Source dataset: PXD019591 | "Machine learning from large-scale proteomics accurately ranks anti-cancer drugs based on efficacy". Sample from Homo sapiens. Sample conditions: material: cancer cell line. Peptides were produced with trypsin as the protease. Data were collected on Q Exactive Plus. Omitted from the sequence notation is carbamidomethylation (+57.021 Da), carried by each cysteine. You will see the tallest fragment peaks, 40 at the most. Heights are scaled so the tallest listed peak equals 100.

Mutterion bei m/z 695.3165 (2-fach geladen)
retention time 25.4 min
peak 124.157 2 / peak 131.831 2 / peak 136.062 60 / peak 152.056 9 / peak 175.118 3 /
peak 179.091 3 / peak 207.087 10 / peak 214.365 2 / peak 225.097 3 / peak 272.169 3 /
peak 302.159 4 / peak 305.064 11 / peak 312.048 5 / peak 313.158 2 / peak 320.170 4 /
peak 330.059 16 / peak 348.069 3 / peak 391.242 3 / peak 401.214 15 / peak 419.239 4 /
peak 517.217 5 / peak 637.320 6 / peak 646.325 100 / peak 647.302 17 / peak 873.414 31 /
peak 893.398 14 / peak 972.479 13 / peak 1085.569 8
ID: HS[Phospho]LVGQGQSSGPR
Posterior probability: 0.90
Other candidates: none close
Modified residues: phosphorylation on S2; Chemical formula: C53H89N20O22P; Protein: Filaggrin (FLG, P20930); Location: 2222-2234; Organism: Homo sapiens; Residues the ladder does not order: H1-S2, G5-G11
Annotated peaks: 175.118 = y1; 207.087 = b2-H3PO4; 272.169 = y2; 305.064 = b2; 320.170 = b3-H3PO4; 419.239 = b4-H3PO4; 517.217 = b4; 646.325 = p-H3PO4++; 873.414 = y9; 972.479 = y10; 1085.569 = y11